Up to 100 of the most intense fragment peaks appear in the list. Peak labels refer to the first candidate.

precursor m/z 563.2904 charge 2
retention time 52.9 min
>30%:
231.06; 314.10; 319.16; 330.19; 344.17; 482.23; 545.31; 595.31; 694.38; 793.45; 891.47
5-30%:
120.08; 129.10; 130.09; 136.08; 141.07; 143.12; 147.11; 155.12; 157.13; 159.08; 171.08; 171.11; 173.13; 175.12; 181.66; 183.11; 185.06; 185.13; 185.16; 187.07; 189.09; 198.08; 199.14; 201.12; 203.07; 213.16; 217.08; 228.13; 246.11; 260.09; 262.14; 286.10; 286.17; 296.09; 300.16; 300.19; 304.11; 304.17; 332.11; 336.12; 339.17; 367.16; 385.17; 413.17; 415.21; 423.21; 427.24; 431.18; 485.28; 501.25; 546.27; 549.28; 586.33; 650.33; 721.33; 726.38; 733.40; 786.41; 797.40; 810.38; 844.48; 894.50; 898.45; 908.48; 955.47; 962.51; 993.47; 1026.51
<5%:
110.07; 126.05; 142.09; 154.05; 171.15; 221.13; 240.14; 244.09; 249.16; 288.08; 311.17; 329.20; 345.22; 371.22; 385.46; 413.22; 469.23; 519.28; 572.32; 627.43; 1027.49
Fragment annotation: y1 +R 175.12; y3 +GL 345.22; y5 +GM(ox) 549.28; y6 +T 650.33; y7 +F 797.40; y8 +T 898.45; y9 +G 955.47; y10 +A 1026.51; b2 +VA 171.11; b3 +G 228.13; y5-CH4SO 485.28; y6-CH4SO 586.33; y7-CH4SO 733.40; y9-CH4SO 891.47; y9-H2O++ 469.23; y10-CH4SO 962.51; b4-H2O 311.17; a2 143.12; Imm-F 120.08
Candidates, best first:
1) VAGTFTGM(ox)GLR (prob. 90%)
Mass error: +1.3 ppm; Bonds covered: 8 of 10; Protein: Possible acyl-CoA dehydrogenase FadE16 (fadE16, O53926); Species: Mycobacterium tuberculosis; Observed mass: 1124.566 Da

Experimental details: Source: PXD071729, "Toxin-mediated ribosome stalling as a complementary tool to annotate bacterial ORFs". Sample species: Mycobacterium tuberculosis H37Rv. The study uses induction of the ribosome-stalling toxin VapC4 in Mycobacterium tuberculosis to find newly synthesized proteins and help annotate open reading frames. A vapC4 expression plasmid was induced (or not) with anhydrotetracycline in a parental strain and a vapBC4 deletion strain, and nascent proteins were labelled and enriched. The protein sample was treated with trypsin for digestion. Run on Orbitrap Eclipse.